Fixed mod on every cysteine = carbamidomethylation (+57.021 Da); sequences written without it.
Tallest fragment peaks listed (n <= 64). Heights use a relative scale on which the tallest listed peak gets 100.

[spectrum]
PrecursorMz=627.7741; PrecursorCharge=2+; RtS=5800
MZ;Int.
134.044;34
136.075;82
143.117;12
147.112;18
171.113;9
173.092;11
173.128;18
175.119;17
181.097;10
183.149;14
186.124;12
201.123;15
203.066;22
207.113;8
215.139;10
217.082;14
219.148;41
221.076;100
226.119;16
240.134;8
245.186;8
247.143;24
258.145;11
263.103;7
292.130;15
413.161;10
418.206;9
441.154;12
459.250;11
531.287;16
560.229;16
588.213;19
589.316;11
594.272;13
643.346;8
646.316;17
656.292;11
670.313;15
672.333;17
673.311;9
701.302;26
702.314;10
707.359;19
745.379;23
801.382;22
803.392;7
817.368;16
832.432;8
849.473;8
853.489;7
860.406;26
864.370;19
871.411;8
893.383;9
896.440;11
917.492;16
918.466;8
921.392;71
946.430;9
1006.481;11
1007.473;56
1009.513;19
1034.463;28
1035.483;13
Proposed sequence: GMDHFLYGLSD
Reliability: very high, 99%
Chemical formula: C56H79N13O18S; Monoisotopic mass: 1253.5387 Da; Precursor mass error: -4.0 ppm; Backbone bonds with an ion: 7 of 10
Assignments: y1 = 134.044, Y immonium = 136.075, y2-H2O = 203.066, y2 = 221.076, int GLS-H2O = 240.134, int GLS = 258.145, a4 = 413.161, b4 = 441.154, a5 = 560.229, b5 = 588.213, a6 = 673.311, b6 = 701.302, b7 = 864.370, b8 = 921.392, a9 = 1006.481, b9 = 1034.463

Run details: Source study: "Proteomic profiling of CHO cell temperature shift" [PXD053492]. The sample is from Cricetulus griseus. Sample conditions: strain: CHO-K1 (monoclonal antibody producing); material: cells; medium: SFM-II; treatment: temperature shift to 31 °C. Protease: trypsin. The fragmentation method was HCD, and the measurements were made on Orbitrap Eclipse.